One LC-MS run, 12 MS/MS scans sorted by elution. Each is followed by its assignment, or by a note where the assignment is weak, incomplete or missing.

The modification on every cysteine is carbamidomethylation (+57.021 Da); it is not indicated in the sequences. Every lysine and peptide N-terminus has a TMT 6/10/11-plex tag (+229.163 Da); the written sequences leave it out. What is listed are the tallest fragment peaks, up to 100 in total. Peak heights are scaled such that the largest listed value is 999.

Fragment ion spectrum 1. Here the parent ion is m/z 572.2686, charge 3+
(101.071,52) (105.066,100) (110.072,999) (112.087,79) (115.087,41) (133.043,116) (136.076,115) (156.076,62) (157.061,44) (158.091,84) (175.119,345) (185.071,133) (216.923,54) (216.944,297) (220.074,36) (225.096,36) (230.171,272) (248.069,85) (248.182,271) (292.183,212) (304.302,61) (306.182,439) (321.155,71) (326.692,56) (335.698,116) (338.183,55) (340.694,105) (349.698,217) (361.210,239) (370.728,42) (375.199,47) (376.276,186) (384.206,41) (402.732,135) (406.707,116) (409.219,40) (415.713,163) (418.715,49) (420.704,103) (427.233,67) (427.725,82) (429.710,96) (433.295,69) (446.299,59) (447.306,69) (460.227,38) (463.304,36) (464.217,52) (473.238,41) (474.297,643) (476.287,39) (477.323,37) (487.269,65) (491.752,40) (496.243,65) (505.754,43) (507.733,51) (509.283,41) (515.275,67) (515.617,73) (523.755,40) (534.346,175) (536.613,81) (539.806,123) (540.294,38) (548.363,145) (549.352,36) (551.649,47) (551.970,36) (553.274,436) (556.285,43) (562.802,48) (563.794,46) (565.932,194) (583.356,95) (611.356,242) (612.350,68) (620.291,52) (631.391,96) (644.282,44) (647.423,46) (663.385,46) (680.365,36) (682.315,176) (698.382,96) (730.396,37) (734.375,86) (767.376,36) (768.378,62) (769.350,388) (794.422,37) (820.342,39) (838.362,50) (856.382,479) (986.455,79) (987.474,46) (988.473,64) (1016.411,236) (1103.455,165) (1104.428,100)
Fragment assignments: y1 +R (175.119) | y2 +Y (338.183) | y3 +A (409.219) | y5 +GS (553.274) | y6 +E (682.315) | y7 +S (769.350) | y8 +S (856.382) | y9 +C (1016.411) | y10 +S (1103.455) | b1 +M (361.210) | b2 +L (474.297) | b3 +H (611.356) | b3^2 (306.182) | b4 +S (698.382) | b4^2 (349.698) | b5^2 +C (429.710) | y1-17 (158.091) | y2-17 (321.155) | y8-18 (838.362) | b4-18 (680.365) | b4-18^2 (340.694) | b5-18^2 (420.704) | b6-18^2 (464.217) | b7-18^2 (507.733) | b10-18^2 (644.282) | a2 (446.299) | a3 (583.356) | p-18^3 (565.932) | SC-28 internal (220.074) | HS internal (225.096) | SC internal (248.069) | imm H (110.072) | imm R-17 (112.087) | imm C(cam) (133.043) | imm Y (136.076) | whole tag (230.171)
Sequence: MLHSCSSEGSAYR as its M+1 isotope [99%]
Mods: only the fixed ones
Source protein: Hepatocyte growth factor activator serine protease (Hgfac, F7ELL4)

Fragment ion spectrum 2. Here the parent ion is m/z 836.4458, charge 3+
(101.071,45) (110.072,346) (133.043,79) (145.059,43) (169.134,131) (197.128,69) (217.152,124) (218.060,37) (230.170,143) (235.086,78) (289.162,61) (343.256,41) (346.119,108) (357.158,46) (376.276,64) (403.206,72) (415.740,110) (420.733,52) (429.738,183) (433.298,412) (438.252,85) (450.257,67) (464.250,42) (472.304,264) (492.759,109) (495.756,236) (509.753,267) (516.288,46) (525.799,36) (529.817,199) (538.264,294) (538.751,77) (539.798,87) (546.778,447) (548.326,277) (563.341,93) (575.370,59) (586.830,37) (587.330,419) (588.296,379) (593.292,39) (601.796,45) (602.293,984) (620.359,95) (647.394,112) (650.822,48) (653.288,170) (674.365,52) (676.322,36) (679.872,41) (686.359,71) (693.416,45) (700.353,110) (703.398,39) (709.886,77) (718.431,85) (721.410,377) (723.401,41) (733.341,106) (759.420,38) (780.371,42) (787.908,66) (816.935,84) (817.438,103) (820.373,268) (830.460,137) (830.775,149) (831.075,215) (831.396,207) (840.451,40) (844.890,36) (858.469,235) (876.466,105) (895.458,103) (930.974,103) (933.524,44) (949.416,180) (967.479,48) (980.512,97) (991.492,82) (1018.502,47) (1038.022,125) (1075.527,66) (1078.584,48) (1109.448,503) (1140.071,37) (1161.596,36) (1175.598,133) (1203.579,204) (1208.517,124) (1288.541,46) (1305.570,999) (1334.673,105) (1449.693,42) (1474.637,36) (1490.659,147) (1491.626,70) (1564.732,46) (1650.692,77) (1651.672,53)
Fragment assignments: y1 +K (376.276) | y2 +G (433.298) | y2^2 (217.152) | y3 +N(+0.98) (548.326) | y4 +V (647.394) | y5 +A (718.431) | y7 +SQ (933.524) | y11 (1334.673) | y12 +D (1449.693) | y13 +D (1564.732) | b1 +I (343.256) | b4^2 +QKD (472.304) | b5^2 +D (529.817) | b6^2 +D (587.330) | b8^2 +GQ (679.872) | b10^2 +SE (787.908) | b12^2 +SQ (895.458) | b13^2 +A (930.974) | b14^2 +V (980.512) | b15^2 +N(+0.98) (1038.022) | p-17^3 (830.775) | imm Q (101.071) | whole tag (230.170)
Sequence: IQKDDDGQSESQAVN(+0.98)GK [99%]
Mods: deamidation on N15
Source protein: Chromogranin-A (Chga, P10354)

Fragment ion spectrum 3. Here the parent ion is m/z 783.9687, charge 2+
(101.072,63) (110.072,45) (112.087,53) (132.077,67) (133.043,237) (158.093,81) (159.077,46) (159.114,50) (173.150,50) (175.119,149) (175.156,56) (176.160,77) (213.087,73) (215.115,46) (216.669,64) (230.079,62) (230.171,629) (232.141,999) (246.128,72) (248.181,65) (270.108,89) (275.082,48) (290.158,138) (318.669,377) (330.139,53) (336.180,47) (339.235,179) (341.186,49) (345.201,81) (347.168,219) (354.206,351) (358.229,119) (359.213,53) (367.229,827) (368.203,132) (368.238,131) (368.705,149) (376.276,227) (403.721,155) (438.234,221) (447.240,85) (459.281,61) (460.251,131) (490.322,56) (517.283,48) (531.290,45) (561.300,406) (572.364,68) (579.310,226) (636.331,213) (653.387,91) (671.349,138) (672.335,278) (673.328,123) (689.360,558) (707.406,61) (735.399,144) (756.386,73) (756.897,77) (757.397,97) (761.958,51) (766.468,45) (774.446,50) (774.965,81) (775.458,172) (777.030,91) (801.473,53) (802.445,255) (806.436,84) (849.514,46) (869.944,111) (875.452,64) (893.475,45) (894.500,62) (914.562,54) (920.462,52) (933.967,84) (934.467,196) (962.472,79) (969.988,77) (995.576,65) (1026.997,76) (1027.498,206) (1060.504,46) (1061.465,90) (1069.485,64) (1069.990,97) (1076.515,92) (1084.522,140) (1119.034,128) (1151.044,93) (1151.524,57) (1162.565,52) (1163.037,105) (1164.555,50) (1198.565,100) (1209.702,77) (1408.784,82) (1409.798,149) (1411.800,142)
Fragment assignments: y1 +K (376.276) | y2 +N (490.322) | y3 +Y (653.387) | y4 +I (766.468) | y6 +TQ (995.576) | y8 +TL (1209.702) | b1 +Q (358.229) | b2 +T (459.281) | b3 +L (572.364) | b5 +TQ (801.473) | b6 +I (914.562) | p-18^2 (774.965) | p-17^2 (775.458) | imm Q (101.072) | whole tag (230.171)
Sequence: QTLTQIYNK [80%]; another sequence or form [20%]

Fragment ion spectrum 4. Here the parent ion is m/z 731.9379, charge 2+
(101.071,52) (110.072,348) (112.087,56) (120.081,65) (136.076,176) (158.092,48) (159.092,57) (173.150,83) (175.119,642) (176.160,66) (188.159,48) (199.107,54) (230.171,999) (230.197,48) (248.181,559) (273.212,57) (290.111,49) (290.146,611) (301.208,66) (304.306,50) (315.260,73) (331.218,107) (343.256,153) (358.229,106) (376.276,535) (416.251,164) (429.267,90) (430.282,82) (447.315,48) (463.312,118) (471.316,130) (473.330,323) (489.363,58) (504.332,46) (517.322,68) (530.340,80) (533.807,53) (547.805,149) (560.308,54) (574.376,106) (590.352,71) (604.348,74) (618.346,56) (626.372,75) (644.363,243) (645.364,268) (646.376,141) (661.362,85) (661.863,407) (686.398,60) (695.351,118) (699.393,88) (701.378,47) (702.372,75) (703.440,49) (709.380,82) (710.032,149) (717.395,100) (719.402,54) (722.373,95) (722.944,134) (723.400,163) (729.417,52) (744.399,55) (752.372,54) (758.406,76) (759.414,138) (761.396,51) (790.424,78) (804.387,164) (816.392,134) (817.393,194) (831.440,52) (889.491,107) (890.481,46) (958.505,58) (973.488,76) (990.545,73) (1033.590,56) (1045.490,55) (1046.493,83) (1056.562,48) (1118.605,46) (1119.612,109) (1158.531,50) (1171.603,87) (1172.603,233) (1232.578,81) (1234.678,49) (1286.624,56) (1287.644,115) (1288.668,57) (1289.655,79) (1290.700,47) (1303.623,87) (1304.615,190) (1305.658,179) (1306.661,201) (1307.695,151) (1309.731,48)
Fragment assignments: y1 +K (376.276) | y2 +P (473.330) | y3 +T (574.376) | y7 (1033.590) | b1 +T (331.218) | b2 +V (430.282) | b3 +S (517.322) | b4 +W(+15.99) (719.402) | b5 +A (790.424) | b6 +V (889.491) | b7 +T (990.545) | b4-18 (701.378) | p-18^2 (722.944) | imm W (159.092) | whole tag (230.171)
Sequence: TVSW(+15.99)AVTPK [40%]; another sequence or form [60%]

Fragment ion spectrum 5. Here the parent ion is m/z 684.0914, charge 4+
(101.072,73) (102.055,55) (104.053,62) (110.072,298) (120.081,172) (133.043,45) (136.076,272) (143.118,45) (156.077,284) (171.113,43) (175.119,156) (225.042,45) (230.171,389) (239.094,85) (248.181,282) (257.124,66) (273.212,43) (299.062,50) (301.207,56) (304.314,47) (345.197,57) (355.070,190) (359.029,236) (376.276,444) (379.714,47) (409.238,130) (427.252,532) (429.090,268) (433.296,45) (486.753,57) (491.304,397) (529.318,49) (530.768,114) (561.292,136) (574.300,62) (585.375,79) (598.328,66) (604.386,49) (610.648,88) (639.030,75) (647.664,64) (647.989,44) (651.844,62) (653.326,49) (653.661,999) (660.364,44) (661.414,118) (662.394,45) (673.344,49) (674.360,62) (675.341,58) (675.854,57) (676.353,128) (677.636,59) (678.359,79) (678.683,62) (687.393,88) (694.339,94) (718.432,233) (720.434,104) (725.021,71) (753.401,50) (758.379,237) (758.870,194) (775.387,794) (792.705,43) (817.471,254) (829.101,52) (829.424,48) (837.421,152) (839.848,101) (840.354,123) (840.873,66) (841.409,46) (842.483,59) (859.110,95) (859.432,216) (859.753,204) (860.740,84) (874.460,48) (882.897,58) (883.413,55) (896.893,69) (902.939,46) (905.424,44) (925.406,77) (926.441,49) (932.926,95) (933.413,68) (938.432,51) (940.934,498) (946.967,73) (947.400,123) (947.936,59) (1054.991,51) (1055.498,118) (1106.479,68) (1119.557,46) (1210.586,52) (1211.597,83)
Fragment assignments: none made
Sequence: no reliable match

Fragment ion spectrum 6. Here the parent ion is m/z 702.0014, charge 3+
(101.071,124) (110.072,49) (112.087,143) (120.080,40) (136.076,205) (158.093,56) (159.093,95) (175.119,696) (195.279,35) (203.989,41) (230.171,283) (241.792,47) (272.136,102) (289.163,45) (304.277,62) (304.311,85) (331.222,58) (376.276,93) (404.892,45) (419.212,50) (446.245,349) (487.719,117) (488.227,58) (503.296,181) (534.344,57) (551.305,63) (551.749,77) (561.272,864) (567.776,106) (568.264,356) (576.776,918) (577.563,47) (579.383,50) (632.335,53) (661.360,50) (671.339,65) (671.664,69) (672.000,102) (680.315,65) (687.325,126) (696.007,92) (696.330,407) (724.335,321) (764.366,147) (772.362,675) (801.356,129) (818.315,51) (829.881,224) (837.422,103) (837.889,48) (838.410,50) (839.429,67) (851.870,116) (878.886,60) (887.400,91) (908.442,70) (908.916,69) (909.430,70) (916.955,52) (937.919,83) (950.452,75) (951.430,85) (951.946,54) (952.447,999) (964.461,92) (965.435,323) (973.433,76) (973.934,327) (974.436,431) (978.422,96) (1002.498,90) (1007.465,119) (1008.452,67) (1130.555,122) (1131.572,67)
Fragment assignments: y1 +R (175.119) | y2 +N (289.163) | y4 +TI (503.296) | y5 +E (632.335) | y8 +PCL (1002.498) | y9 +Q (1130.555) | y12^2 +YLD(+21.98) (772.362) | y13^2 +D (829.881) | y14^2 +D (887.400) | b1 +T (331.222) | b2 +D (446.245) | b3 +D (561.272) | b4 +Y (724.335) | b5 +L (837.422) | b6 +D(+21.98) (974.436) | y1-17 (158.093) | y2-17 (272.136) | y14-17^2 (878.886) | p-18^3 (696.007) | p-17^3 (696.330) | imm Q (101.071) | imm R-17 (112.087) | imm Y (136.076) | whole tag (230.171)
Sequence: TDDYLDQPCLETINR + a sodium ion in place of a proton (+21.982 Da) (site open) [90%]
Source protein: Rab GDP dissociation inhibitor alpha (Gdi1, P50398)

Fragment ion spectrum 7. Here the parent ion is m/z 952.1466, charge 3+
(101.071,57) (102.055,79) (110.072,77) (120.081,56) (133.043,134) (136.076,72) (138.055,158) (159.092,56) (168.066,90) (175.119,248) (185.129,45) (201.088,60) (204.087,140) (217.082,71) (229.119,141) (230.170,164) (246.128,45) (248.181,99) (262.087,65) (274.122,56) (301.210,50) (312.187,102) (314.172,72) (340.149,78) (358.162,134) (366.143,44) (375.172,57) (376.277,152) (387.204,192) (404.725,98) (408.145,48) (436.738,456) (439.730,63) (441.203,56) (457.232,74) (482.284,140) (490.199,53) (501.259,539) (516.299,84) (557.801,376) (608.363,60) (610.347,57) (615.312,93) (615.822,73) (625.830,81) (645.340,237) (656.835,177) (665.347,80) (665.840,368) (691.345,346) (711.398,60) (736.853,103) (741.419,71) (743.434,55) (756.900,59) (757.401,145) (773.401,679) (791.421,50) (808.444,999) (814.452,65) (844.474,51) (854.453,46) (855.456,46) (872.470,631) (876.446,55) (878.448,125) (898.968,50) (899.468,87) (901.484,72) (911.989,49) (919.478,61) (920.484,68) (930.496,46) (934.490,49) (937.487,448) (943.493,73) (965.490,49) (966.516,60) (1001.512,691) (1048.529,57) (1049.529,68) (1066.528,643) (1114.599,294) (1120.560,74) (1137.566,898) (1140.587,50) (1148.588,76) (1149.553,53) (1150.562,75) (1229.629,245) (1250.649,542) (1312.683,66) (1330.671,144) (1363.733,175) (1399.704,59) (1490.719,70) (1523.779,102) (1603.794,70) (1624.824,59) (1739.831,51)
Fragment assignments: y1 +R (175.119) | y4 +GLH (482.284) | y5 +Q (610.347) | y6 +T (711.398) | y7 +P (808.444) | y7^2 (404.725) | y8 +E (937.487) | y9 +E (1066.528) | y10 +A (1137.566) | y11 +L (1250.649) | y11^2 (625.830) | y12 +L (1363.733) | y13 +C (1523.779) | y14 +T (1624.824) | y15 +D (1739.831) | b1 +A (301.210) | b4 +AGS (516.299) | b5 +E (645.340) | b6 +Q (773.401) | b7 +V (872.470) | b8 +E (1001.512) | b9 +L (1114.599) | b10 +D (1229.629) | b11 +T (1330.671) | b12 +C (1490.719) | b13 +L (1603.794) | y7-17 (791.421) | y8-18 (919.478) | y9-18 (1048.529) | b7-18 (854.453) | a7 (844.474) | LA internal (185.129) | AE internal (201.088) | SE internal (217.082) | VE internal (229.119) | CL-28 internal (246.128) | TC internal (262.087) | CL internal (274.122) | LAE internal (314.172) | ELD-18 internal (340.149) | ELD internal (358.162) | TCL internal (375.172) | CLL internal (387.204) | VELD internal (457.232) | LDTC internal (490.199) | imm Q (101.071) | imm E (102.055) | imm H (110.072) | imm C(cam) (133.043) | whole tag (230.170) | b7-18+i (855.456) | y8-18+i (920.484) | y9-18+i (1049.529)
Sequence: AAGSEQVELDTCLLAEEPTQGLHR as its M+1 isotope [99%]
Mods: only the fixed ones

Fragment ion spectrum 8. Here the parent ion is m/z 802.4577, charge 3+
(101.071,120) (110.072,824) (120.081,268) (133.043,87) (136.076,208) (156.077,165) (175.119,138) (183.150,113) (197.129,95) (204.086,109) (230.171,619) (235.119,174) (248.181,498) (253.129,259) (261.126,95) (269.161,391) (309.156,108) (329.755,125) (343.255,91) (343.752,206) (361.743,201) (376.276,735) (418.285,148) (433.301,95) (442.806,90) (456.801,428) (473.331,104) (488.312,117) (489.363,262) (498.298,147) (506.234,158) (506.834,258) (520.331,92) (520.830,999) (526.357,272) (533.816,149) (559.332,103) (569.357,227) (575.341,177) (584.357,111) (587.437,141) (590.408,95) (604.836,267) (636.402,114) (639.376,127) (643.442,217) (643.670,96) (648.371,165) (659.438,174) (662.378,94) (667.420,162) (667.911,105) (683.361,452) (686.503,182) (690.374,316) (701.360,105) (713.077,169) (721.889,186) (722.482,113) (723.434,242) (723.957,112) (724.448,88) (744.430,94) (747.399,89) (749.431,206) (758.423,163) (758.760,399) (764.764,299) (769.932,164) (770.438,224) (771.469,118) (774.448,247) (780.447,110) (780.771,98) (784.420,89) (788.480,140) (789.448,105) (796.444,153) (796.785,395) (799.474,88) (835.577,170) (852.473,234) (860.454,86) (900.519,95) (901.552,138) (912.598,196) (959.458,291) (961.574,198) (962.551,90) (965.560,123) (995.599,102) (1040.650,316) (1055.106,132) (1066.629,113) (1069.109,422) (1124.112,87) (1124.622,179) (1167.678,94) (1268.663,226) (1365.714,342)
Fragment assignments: y2 +HL (269.161) | y8 (959.458) | y11 +PVL (1268.663) | y12 +P (1365.714) | y12^2 (683.361) | y13^2 +Q (747.399) | b1 +K (587.437) | b2 +V (686.503) | b2^2 (343.752) | b4 +PE (912.598) | b4^2 (456.801) | b5 +Q (1040.650) | b5^2 (520.830) | b6^2 +P (569.357) | b8^2 +PV (667.420) | b9^2 +L (723.957) | b13^2 (961.574) | b15^2 +SQ (1069.109) | p-18^3 (796.444) | p-17^3 (796.785) | imm Q (101.071) | imm H (110.072) | whole tag (230.171)
Sequence: KVPEQPPVLPQLDSQHL with a sodium ion in place of a proton (+21.982 Da) (unlocalised) [90%]
Source protein: Nucleobindin-1 (Nucb1, Q63083)

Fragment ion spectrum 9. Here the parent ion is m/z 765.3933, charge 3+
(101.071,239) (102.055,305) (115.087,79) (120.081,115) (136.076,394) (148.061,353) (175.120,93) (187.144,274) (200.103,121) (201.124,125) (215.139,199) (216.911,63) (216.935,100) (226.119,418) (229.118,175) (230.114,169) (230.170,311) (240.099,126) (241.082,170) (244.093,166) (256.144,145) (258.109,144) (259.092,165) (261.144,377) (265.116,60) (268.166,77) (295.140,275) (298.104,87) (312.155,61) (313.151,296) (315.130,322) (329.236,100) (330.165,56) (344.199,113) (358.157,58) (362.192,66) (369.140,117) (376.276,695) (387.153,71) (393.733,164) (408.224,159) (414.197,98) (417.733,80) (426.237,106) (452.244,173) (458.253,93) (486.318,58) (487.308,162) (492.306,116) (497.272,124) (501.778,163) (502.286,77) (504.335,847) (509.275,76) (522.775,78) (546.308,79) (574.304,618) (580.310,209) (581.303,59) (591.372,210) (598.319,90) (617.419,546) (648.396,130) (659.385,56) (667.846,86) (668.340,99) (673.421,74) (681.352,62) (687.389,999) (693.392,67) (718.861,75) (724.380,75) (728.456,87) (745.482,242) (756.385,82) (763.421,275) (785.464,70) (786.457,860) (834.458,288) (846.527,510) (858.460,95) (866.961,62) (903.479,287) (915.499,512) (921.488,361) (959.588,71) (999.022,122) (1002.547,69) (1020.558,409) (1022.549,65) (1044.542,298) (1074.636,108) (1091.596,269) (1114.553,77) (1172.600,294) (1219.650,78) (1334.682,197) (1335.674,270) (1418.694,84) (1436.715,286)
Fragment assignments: y1 +E (148.061) | y2 +L (261.144) | y3 +T (362.192) | y5 +LA (546.308) | y8 +PQS (858.460) | b3 +TNE (574.304) | b4 +I (687.389) | b5 +V (786.457) | b6 +E (915.499) | b7 +E (1044.542) | b8 +Q (1172.600) | b9 +Y (1335.674) | b10 +T (1436.715) | b10-18 (1418.694) | PQS-18 internal (295.140) | PQS internal (313.151) | EEQ-18 internal (369.140) | EEQ internal (387.153) | TPQS internal (414.197) | PQSL internal (426.237) | PQSLA internal (497.272) | PQSLAT internal (598.319) | imm Q (101.071) | imm E (102.055) | imm Y (136.076) | whole tag (230.170)
Sequence: TNEIVEEQYTPQSLATLE [99%]
Mods: only the fixed ones

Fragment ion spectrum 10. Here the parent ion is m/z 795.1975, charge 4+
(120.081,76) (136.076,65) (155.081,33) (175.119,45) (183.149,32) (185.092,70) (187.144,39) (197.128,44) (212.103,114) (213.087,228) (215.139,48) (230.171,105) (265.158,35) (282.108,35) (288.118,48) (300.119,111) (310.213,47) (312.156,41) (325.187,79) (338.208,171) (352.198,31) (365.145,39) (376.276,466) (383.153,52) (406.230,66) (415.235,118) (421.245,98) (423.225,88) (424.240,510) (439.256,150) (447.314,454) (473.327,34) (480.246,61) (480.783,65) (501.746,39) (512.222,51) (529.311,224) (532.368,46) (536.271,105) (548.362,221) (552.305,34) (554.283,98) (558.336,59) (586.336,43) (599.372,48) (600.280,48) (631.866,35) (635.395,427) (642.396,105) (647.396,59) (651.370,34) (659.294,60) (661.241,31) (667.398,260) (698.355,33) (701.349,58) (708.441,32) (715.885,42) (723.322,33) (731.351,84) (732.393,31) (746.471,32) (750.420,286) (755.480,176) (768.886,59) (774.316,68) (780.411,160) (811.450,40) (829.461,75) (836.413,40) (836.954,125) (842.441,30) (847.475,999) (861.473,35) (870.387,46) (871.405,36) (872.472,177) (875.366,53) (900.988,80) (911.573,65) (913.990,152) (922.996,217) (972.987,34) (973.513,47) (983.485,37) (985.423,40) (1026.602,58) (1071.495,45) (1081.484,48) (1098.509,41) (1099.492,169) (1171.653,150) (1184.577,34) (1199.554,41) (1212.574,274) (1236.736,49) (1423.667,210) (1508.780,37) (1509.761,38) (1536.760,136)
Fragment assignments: y1 +R (175.119) | y5 (529.311) | y5^2 (265.158) | y6 +L (642.396) | y7 +I (755.480) | y9 +GV (911.573) | y10 +D (1026.602) | y12 +PL (1236.736) | y13^2 +P (667.398) | b5^2 (558.336) | b7^2 +GE (651.370) | b8^2 +E (715.885) | b9^2 +E (780.411) | b10^2 +L (836.954) | b11^2 +A (872.472) | b12^2 +T (922.996) | y4-17 (415.235) | b12-18^2 (913.990) | PPLD internal (423.225) | PPLDG internal (480.246) | whole tag (230.171)
Sequence: WINKDGEEELATPPLDGVILPGVTR [99%]
Mods: only the fixed ones

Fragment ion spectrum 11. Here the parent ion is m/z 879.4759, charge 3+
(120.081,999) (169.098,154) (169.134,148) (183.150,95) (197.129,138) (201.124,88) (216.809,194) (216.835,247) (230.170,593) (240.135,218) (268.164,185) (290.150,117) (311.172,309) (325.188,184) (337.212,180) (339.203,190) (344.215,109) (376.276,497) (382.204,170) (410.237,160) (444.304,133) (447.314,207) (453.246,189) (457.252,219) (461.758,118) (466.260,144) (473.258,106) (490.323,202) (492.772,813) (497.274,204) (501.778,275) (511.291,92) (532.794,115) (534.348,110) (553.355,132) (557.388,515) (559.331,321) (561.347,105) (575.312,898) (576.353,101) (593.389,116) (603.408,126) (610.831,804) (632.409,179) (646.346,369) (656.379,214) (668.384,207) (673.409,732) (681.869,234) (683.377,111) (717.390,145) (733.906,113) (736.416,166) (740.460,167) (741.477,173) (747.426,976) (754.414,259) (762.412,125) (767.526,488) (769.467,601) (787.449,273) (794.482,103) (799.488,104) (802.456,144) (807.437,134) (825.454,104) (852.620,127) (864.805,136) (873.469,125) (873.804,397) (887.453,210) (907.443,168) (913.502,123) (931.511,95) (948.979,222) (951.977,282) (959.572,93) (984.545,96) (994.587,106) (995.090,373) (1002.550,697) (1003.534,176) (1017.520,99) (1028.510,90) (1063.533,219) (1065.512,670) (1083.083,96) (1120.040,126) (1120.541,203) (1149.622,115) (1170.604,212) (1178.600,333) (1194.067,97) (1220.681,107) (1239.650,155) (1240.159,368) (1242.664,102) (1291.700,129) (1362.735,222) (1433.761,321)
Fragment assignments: y1 +K (376.276) | y2 +N (490.323) | y3 +L (603.408) | y4 +H (740.460) | y11^2 (787.449) | b1 +N (344.215) | b2 +E (473.258) | b7 (1063.533) | b15^2 (1017.520) | y8-18 (1242.664) | p-18^3 (873.469) | p-17^3 (873.804) | imm F (120.081) | whole tag (230.170)
Sequence: NENTFLDLTVQQIEHLNK with a sodium ion in place of a proton (+21.982 Da); the site is not settled [40%]; another sequence or form [60%]

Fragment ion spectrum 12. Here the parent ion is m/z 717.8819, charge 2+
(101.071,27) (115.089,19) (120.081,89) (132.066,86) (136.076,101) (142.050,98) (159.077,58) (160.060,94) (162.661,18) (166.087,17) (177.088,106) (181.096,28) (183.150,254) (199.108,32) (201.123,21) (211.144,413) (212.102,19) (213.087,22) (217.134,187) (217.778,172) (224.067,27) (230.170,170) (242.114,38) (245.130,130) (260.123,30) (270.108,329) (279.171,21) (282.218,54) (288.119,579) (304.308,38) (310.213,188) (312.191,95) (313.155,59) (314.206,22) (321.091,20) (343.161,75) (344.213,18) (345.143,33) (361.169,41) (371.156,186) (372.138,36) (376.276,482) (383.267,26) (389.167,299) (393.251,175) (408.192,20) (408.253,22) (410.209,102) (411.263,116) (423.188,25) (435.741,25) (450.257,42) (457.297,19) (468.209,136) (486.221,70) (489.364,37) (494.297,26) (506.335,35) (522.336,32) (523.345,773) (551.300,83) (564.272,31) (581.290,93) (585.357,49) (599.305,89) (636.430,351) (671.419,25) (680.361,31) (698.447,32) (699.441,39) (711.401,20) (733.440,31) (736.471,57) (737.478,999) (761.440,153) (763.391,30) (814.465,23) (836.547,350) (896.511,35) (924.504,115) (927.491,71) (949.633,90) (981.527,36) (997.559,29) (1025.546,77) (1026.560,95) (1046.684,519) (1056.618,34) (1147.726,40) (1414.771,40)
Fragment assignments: y1 +F (166.087) | y2 +F (313.155) | y3 +P (410.209) | b2 +GY (450.257) | b3 +T (551.300) | b5 +PI (761.440) | b6 +Y (924.504) | b7 +T (1025.546) | a6 (896.511) | a7 (997.559) | imm F (120.081) | imm Y (136.076) | whole tag (230.170)
Sequence: GYTPIYTPFF [75%]; another sequence or form [25%]

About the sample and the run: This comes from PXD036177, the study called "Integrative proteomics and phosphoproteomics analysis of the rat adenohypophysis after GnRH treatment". The sample was prepared from Rattus norvegicus. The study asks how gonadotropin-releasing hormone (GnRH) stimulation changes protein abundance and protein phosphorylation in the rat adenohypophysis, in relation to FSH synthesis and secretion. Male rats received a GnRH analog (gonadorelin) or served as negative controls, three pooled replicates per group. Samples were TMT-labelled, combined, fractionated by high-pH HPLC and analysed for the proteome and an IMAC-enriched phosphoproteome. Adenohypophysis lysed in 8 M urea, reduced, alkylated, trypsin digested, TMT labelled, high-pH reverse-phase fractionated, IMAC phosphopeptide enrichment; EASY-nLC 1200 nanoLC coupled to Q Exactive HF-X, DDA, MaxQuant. The sample: material: adenohypophysis; multiplexed conditions: negative control and GnRH (gonadorelin) treated. Proteins were digested with trypsin. Ion dissociation was performed by HCD.